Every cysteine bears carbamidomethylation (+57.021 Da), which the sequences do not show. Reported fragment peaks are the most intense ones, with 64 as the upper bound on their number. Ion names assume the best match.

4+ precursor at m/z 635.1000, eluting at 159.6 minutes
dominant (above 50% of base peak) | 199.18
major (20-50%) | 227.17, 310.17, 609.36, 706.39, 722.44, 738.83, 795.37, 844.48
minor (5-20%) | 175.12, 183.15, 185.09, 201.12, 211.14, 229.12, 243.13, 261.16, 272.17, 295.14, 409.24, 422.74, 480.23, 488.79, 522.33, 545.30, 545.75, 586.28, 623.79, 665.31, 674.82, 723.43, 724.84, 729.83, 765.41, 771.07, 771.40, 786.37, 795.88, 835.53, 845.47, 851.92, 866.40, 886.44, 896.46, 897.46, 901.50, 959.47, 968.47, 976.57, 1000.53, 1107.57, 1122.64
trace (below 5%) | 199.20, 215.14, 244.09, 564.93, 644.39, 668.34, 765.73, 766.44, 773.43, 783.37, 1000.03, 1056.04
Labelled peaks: 199.18 -> a2, 609.36 -> y5, 227.17 -> b2, 310.17 -> y2, 722.44 -> y6, 1107.57 -> y20^2, 771.40 -> y21^3 13C, 409.24 -> y3, 835.53 -> y7, 851.92 -> b16^2, 897.46 -> y16-17^2, 1000.53 -> y18^2 13C, 771.07 -> y21^3, 1122.64 -> y10, 522.33 -> y4, 1000.03 -> y18^2
Peptide candidates: {"ILPSQSTDLHHSVGTELLSLVYK": "very likely, 90%"}
Elemental formula: C114H185N29O36; Calculated monoisotopic mass: 2536.3537 Da; Explained intensity: 41%; Protein: DNA-dependent protein kinase catalytic subunit (PRKDC, P78527); Position in protein: 1467-1489; Neutral mass: 2536.371 Da; Residues the ladder does not order: S4-Q5, S6-V13, G14-E16, Y22-K23

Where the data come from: The sample material stems from Homo sapiens. Experimental condition: material: cultured cells; medium: RPMI 1640 with 10% fetal calf serum. Fragmentation technique: HCD.